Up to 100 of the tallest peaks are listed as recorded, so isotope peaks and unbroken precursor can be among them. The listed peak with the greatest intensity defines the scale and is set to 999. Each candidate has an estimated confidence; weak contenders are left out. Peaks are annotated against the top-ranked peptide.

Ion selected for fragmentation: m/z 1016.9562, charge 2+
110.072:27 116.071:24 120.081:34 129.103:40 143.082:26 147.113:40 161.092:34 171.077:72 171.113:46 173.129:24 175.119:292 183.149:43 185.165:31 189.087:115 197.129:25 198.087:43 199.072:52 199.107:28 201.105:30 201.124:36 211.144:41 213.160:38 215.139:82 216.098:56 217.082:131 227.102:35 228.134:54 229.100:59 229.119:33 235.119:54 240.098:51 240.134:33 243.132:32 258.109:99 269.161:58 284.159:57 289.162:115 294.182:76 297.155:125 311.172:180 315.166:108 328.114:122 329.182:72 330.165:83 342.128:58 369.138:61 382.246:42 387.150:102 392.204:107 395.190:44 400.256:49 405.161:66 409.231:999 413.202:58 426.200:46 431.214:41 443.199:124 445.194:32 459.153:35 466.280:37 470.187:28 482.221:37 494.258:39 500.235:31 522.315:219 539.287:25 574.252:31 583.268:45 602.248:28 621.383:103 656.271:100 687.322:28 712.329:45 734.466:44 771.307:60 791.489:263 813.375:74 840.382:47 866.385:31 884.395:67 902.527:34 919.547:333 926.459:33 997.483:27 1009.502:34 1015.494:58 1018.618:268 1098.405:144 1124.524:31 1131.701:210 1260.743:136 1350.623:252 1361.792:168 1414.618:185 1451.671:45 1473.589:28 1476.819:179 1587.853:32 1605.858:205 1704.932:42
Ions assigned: 120.081 imm(F) | 129.103 y1-H2O | 147.113 y1 | 161.092 a2 | 171.077 b2-H2O | 189.087 b2 | 258.109 b3-H2O | 294.182 y2 | 387.150 b4-H2O | 405.161 b4 | 494.258 y4 | 500.235 b5-H2O | 712.329 y5 | 813.375 y6 | 926.459 y7 | 1009.502 y8-CH4SO | 1124.524 y9-CH4SO | 1350.623 y11-CH4SO | 1414.618 y11 | 1451.671 y12-CH4SO
Assignment: STSELTPEDM[Oxidation]LTW[Dioxidation]AEFK (confidence 40%)

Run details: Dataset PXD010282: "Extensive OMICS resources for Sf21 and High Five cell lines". Organisms in this study: Spodoptera frugiperda and Trichoplusia ni. Experimental condition: strain: Sf21; material: cells; extract: tryptic peptides, high pH reversed-phase prefractionated; method: MaxQuant Andromeda peak list, HCD FTMS. Peptides were produced with trypsin as the protease. Multiply charged fragments may be listed at their singly charged m/z, since the data were charge-deconvoluted.